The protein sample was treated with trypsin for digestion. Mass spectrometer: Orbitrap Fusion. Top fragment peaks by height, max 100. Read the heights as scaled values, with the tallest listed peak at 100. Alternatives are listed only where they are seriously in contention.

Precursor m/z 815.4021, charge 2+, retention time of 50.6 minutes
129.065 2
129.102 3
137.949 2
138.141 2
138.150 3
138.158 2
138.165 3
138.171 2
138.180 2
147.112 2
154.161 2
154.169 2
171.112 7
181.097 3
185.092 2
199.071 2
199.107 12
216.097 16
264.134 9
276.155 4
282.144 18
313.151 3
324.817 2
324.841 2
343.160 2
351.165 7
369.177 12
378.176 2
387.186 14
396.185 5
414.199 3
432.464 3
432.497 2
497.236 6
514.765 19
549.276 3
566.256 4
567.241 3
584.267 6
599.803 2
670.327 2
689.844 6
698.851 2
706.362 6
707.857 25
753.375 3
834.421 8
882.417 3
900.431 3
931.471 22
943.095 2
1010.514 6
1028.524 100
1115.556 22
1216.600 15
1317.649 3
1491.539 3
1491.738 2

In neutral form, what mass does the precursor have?
Computed: 1628.790 Da. Method: (m/z − 1.00728) × 2.

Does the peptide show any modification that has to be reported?
No, nothing to report.

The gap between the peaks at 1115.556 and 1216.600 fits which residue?
Gap: 101.044 | Match: threonine (T) | Residue mass: 101.048

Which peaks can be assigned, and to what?
mz,ion
147.11,y1 +K
276.16,y2 +E
706.36,y6
834.42,y8 +GA
931.47,y9 +P
1028.52,y10 +P
514.77,y10^2
1115.56,y11 +S
1216.60,y12 +T
1317.65,y13 +T
707.86,y14^2 +P
216.10,b2 +TN
313.15,b3 +P
414.20,b4 +T
129.10,y1-H2O
387.19,y3-H2O
1010.51,y10-H2O
549.28,y11-H2O^2
599.80,y12-H2O^2
698.85,y14-H2O^2
199.07,b2-NH3
396.19,b4-H2O
497.24,b5-H2O
584.27,b6-H2O
129.07,int. GA
171.11,int. PT-CO
181.10,int. PT-H2O
185.09,int. SP
199.11,int. PT
264.13,int. SPP-H2O
282.14,int. SPP

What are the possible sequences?
TNPTTSPPGASTIEEK (almost certain, 99%)

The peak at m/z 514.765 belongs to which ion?
The identity of the m/z 514.765 peak is y10^2: the last 10 residues (PPGASTIEEK), charge 2+.

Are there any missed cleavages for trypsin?
It has none.

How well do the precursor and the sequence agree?
The calculated m/z comes out at 815.4019, for an error of +0.2 ppm.